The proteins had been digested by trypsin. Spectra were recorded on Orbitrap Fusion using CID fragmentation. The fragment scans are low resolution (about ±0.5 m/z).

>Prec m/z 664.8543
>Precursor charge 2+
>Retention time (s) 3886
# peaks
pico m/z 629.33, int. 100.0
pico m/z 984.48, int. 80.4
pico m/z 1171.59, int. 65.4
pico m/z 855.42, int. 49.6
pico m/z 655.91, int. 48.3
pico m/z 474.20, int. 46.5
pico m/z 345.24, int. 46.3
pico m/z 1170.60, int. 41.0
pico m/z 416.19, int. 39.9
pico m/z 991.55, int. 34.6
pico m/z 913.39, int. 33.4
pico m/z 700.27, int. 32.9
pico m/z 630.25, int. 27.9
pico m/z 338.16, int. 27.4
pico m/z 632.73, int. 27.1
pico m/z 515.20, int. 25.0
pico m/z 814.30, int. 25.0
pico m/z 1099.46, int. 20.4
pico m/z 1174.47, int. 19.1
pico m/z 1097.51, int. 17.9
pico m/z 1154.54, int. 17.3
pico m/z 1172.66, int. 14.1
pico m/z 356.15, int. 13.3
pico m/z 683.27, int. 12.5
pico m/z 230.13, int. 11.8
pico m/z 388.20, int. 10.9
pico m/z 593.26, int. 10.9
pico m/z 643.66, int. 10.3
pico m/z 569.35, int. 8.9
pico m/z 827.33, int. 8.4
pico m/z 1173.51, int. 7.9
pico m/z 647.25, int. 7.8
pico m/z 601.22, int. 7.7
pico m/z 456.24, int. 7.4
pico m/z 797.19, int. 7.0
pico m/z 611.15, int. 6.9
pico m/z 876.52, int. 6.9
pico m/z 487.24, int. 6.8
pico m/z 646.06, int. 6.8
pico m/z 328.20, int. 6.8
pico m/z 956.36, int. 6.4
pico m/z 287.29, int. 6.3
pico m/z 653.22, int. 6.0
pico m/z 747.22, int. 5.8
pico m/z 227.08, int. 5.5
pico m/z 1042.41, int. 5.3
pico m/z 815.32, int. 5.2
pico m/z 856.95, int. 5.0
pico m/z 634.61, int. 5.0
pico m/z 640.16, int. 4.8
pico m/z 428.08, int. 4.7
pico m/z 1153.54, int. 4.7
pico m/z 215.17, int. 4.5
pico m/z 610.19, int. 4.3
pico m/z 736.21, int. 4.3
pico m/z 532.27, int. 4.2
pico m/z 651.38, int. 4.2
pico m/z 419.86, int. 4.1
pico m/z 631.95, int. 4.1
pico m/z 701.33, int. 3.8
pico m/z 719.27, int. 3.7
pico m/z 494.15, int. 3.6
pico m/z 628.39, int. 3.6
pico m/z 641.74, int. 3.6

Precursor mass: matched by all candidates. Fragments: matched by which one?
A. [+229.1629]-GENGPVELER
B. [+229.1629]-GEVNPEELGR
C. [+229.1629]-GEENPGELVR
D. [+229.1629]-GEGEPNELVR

Choice B, [+229.1629]-GEVNPEELGR.

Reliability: 99%
Explained peaks:
  345.24 y3+
  474.20 y4+
  700.27 y6+
  814.30 y7+
  913.39 y8+
  1042.41 y9+
  287.29 b1+
  416.19 b2+
  515.20 b3+
  629.33 b4+
  855.42 b6+
  984.48 b7+
  1097.51 b8+
  1154.54 b9+
  215.17 y2-NH3+
  328.20 y3-NH3+
  456.24 y4-H2O+
  683.27 y6-NH3+
  388.20 a2+
  487.24 a3+
  601.22 a4+
  655.91 precursor-H2O++
  630.25 b4+ M+1
  701.33 y6+ M+1
  815.32 y7+ M+1